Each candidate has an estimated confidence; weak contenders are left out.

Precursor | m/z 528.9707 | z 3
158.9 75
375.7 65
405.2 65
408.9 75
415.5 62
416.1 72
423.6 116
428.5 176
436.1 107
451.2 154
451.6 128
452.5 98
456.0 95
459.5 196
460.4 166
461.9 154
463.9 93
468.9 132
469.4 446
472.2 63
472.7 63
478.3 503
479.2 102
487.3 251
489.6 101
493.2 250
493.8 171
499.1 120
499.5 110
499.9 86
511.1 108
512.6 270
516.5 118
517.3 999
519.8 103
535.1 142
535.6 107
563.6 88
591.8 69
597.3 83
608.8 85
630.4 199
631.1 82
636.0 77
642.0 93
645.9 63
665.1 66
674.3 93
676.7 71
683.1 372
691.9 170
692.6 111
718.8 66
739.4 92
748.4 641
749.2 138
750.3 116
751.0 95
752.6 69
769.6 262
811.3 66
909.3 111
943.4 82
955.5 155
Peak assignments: {"478.3": "b5++", "517.3": "y6+", "535.1": "b6++", "563.6": "b7++", "591.8": "b8++", "630.4": "y7+", "683.1": "b10-H2O++", "691.9": "b10++", "739.4": "b11-H2O++", "748.4": "b11++", "769.6": "b4+", "955.5": "b5+"}
ID: (tmtpro)-LYSTWIGGSILA
Confidence: good
Chemical formula: C69[13C]7H118N14[15N]2O20
Calculated monoisotopic mass: 1583.8884 Da
Mass error: +1.2 ppm
Share of listed intensity explained: 38%
Measured neutral mass: 1583.890 Da
Cleavage: one end was not made by the enzyme

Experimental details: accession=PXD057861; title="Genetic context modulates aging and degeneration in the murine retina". The sample material stems from Mus musculus. Conditions of this sample: material: retina; mixed conditions: nine mouse strains at 4, 12 and 18 months, both sexes, plus pooled carrier channel. Proteolysis was carried out with trypsin. Instrument and fragmentation method: Orbitrap Eclipse, CID. Fragment tolerance: 0.5 m/z.